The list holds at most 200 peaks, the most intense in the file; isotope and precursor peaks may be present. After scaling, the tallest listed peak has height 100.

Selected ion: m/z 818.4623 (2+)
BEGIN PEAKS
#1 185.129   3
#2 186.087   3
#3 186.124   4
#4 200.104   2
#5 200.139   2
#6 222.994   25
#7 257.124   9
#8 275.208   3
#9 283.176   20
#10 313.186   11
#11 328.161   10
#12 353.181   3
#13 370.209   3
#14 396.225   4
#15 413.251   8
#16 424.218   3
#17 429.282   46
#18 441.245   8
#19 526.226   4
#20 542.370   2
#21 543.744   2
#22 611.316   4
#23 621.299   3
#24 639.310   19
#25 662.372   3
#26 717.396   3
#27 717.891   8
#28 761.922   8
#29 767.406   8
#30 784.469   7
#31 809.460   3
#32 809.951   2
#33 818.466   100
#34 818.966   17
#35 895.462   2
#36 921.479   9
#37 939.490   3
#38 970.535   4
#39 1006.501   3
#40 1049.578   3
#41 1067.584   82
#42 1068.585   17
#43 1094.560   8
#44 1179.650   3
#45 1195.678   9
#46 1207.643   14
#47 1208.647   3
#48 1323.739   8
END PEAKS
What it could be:
- IAQGAKPGEGGQLPGKK (99%)
Mods: none; Formula: C71H122N22O22; Calculated mass: 1634.9104 Da; Precursor mass error: -0.2 ppm; Explained intensity: 85%; Bonds covered: 11 of 16; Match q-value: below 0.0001; Protein match: glutamate synthase (ferredoxin) (KK1_032080, A0A151RUY7); Position in protein: 1062-1078; Measured neutral mass: 1634.910 Da
Peak identities:
y2: 275.208
y4: 429.282
y5: 542.370
y8: 784.469
y10: 970.535
y11: 1067.584
y12: 1195.678
y14: 1323.739
y14++: 662.372
y16++: 761.922
b2: 185.129
b3: 313.186
b4: 370.209
b5: 441.245
b12: 1094.560
b13: 1207.643
y11-H2O: 1049.578
y15-H2O++: 717.396
y15-NH3++: 717.891
b4-NH3: 353.181
b5-NH3: 424.218
a5: 413.251
a13: 1179.650
p-H2O++: 809.460
p-NH3++: 809.951
p++: 818.466
internal QG: 186.087
internal GK: 186.124
internal AQ: 200.104
internal AK: 200.139
internal AQG: 257.124
internal KPG: 283.176
internal AQGA: 328.161
internal GQLP: 396.225
internal PGEGGQ: 526.226
p++ isotope: 818.966
y11 isotope: 1068.585
b13 isotope: 1208.647

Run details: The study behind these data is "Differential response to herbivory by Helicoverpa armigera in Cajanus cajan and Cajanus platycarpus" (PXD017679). Species sampled: Cajanus cajan. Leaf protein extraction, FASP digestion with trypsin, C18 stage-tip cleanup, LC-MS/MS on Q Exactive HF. Sample details: material: leaf. Digested with trypsin. Acquisition instrument: Q Exactive HF.